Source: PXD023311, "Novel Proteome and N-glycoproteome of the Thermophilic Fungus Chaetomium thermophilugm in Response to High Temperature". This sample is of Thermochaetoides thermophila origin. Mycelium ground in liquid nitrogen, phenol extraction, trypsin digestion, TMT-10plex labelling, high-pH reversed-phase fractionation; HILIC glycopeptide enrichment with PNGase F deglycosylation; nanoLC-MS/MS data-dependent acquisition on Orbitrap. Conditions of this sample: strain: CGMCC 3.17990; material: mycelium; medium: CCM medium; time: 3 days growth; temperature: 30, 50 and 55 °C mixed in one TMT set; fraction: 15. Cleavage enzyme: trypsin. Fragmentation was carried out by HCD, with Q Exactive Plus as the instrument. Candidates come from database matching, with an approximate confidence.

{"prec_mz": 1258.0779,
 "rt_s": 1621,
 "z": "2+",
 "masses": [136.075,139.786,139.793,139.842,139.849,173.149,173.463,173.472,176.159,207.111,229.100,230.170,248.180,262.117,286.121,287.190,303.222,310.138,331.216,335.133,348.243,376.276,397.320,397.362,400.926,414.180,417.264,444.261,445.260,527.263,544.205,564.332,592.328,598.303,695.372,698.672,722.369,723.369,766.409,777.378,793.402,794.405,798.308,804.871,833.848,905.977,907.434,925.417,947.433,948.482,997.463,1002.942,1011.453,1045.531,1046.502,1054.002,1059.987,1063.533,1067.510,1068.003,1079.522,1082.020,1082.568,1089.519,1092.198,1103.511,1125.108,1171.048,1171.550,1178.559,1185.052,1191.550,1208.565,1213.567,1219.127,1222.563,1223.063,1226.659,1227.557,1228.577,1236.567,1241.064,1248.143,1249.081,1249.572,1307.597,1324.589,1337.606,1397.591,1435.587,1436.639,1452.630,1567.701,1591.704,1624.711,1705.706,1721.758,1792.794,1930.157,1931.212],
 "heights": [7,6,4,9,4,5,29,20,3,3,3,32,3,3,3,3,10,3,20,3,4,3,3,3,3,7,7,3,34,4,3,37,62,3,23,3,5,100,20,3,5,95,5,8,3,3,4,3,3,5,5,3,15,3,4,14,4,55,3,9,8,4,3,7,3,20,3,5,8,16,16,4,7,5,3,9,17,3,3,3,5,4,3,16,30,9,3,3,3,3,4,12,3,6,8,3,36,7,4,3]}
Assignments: 310.138 is y(3) | 907.434 is y(9) | 1063.533 is y(10) | 1178.559 is y(11) | 1307.597 is y(12) | 1436.639 is y(13) | 1567.701 is y(14) | 1624.711 is y(15) | 1721.758 is y(16) | 1792.794 is y(17) | 331.216 is b(1) | 445.260 is b(2) | 592.328 is b(3) | 723.369 is b(4) | 794.405 is b(5) | 948.482 is b(7) | 1079.522 is b(8) | 1208.565 is b(9) | 1337.606 is b(10) | 1452.630 is b(11) | 804.871 is b(12)^2 | 947.433 is b(15)^2 | 1011.453 is b(16)^2 | 1068.003 is b(17)^2 | 1103.511 is b(18)^2 | 1185.052 is b(19)^2 | 1213.567 is b(20)^2 | 1046.502 is y(10)-NH3 | 777.378 is b(5)-NH3 | 1191.550 is b(9)-NH3 | 1435.587 is b(11)-NH3 | 1591.704 is b(12)-NH3 | 1002.942 is b(16)-NH3^2 | 303.222 is a(1) | 417.264 is a(2) | 564.332 is a(3) | 695.372 is a(4) | 766.409 is a(5) | 1249.081 is parent-H2O^2 | 1249.572 is parent-NH3^2 | 229.100 is int(PM) | 262.117 is int(NF) | 286.121 is int(PGM) | 414.180 is int(PMGQ) | 527.263 is int(PMGQI) | 544.205 is int(PGMEE) | 598.303 is int(PMGQIA) | 136.075 is immonium Y | 230.170 is intact tag
Hits:
1) (tmt)-TNFMAPGMEEDRPMGQIAYGA	99%
Mods: a TMT 6/10/11-plex tag on the N-terminus
Elemental formula: C105[13C]4H168N27[15N]O34S3
Monoisotopic mass: 2514.1544 Da
Precursor mass error: -5.2 ppm
Share of listed intensity explained: 76%
Bonds covered: 18 of 20
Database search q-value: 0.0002
Neutral mass: 2514.141 Da
Order taken from the database: P13-G15